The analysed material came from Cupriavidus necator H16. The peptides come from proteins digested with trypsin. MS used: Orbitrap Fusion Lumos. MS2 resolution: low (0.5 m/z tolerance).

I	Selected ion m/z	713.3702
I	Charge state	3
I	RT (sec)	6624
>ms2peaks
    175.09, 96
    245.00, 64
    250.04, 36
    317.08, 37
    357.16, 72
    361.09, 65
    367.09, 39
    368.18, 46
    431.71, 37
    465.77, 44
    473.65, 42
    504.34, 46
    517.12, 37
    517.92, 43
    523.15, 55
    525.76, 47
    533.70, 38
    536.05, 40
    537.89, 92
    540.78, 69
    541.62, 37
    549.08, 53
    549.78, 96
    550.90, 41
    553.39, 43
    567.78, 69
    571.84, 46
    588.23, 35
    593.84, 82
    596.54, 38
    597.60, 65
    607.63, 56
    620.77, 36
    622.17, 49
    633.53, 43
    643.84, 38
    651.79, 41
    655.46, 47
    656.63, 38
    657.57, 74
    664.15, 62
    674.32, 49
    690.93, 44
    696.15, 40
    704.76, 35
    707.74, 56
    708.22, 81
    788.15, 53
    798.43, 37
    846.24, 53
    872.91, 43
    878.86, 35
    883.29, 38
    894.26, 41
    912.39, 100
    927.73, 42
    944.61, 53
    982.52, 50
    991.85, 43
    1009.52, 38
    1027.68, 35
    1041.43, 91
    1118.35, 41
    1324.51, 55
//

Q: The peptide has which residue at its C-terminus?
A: Arginine [R].

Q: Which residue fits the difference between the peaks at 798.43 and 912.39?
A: Taking the difference yields 113.96, in agreement with asparagine (N), residue mass 114.04.

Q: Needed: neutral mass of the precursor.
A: Mass (neutral) 2137.089 Da, computed as (m/z − 1.00728) × 3.

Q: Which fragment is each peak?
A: y1 (175.09), y3 (317.08), y5 (588.23), y14(3+) (523.15), b7 (798.43), b8 (912.39), b9 (1041.43), b12 (1324.51), b18(2+) (982.52), b10(2+) or y10(2+) (549.78)

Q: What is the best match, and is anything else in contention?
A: NEGRDILNEGPEILRDAAR
Probability correct: 0.98
Close rivals: none

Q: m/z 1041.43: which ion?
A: The peak at m/z 1041.43 comes from b9, that is, the first 9 residues (NEGRDILNE), charge 1+.